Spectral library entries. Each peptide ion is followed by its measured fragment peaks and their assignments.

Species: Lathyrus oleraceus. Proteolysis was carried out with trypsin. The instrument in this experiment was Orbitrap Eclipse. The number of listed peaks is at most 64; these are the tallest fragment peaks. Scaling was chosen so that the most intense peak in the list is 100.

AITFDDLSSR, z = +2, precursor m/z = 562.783
86.10  15 (L/I immonium)
120.08  5 (F immonium)
129.10  1
157.13  71 (a(2))
175.12  4 (y(1))
185.13  16 (b(2))
187.14  1 (IT-CO internal)
215.14  2 (IT internal)
221.13  31 (TF-CO internal)
231.11  1 (TF-H2O internal)
241.15  1
242.15  1
245.13  1 (y(2)-NH3)
249.12  6 (TF internal)
262.15  3 (y(2))
263.10  1 (FD internal)
268.17  6 (b(3)-H2O)
286.18  8 (b(3))
332.16  2 (y(3)-NH3)
349.18  9 (y(3))
364.15  3 (TFD internal)
378.13  2 (FDD internal)
387.24  3
415.23  1 (b(4)-H2O)
420.20  2 (y(7)++)
461.72  2 (y(8)-H2O++)
462.27  24 (y(4))
470.72  2 (y(8)++)
479.18  2 (TFDD internal)
511.23  2
518.26  3 (y(9)-H2O++)
553.78  7 (precursor-H2O++)
577.29  27 (y(5))
674.31  2 (y(6)-H2O)
675.30  1 (y(6)-NH3)
692.32  62 (y(6))
821.38  2 (y(7)-H2O)
839.39  46 (y(7))
896.41  3
922.43  4 (y(8)-H2O)
923.41  1 (y(8)-NH3)
940.44  100 (y(8))
950.42  4
Match confidence: 99%